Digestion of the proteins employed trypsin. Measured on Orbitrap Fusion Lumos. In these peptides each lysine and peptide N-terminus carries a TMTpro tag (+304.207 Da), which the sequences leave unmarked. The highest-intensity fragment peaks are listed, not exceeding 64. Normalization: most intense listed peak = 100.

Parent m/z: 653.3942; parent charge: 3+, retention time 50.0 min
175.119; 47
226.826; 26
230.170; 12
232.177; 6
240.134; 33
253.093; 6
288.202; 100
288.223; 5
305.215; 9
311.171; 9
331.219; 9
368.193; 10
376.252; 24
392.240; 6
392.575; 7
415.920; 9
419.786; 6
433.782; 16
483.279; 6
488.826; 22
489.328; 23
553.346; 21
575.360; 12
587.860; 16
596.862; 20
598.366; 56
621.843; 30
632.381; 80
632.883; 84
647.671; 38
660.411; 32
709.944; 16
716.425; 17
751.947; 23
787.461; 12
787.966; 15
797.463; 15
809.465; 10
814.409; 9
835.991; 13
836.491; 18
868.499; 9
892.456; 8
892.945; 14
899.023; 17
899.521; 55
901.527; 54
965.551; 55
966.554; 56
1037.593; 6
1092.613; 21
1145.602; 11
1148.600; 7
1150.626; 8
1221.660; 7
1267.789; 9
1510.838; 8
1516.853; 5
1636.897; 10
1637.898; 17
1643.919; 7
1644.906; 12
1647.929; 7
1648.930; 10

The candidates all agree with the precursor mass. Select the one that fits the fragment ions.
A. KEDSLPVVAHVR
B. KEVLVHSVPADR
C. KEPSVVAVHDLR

Pick C, KEPSVVAVHDLR. Matched b and y ions per candidate: 4 for A, 4 for B and 10 for C.

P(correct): 99%
Fragment assignments: 175.119 (y1) | 288.202 (y2) | 305.215 (tag ion) | 433.782 (b2 2+) | 575.360 (b5 2+) | 660.411 (b7 2+) | 709.944 (b8 2+) | 809.465 (y7) | 835.991 (b10 2+) | 836.491 (b10 2+ isotope) | 1092.613 (y10) | 1221.660 (y11)
Likely interfering peptide: APAKESAPAAAAPAAQPALAAR (4+), giving 598.366 (y6) | 797.463 (y8) | 868.499 (y9) | 965.551 (y10)